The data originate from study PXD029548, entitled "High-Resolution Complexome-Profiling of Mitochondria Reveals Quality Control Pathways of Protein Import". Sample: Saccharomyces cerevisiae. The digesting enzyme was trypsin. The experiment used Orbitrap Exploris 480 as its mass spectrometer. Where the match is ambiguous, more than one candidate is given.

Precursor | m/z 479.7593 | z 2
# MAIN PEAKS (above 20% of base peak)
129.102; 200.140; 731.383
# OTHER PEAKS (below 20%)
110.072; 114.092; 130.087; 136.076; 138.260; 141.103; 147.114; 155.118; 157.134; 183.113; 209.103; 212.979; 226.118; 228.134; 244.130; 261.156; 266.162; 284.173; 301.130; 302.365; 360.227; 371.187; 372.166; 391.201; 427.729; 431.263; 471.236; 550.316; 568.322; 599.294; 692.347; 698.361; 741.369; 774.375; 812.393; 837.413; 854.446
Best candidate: NIYHAVNK
Certainty: 99%
PTMs: none
Elemental formula: C43H67N13O12
Calculated monoisotopic mass: 957.5032 Da
Precursor mass error: +0.9 ppm
Share of listed intensity explained: 70%
Cleavages seen: 6 of 7
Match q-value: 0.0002
Neutral mass: 957.504 Da
Fragment ions:
ion	m/z
y1	147.11
y2	261.16
y3	360.23
y4	431.26
y5	568.32
y6	731.38
b2	228.13
b3	391.20
b5	599.29
b6	698.36
b7	812.39
y1-H2O	129.10
y1-NH3	130.09
y2-NH3	244.13
a2	200.14
internal HA	209.10
internal YH	301.13
internal YHA	372.17
internal YHAV	471.24
immonium H	110.07
immonium Y	136.08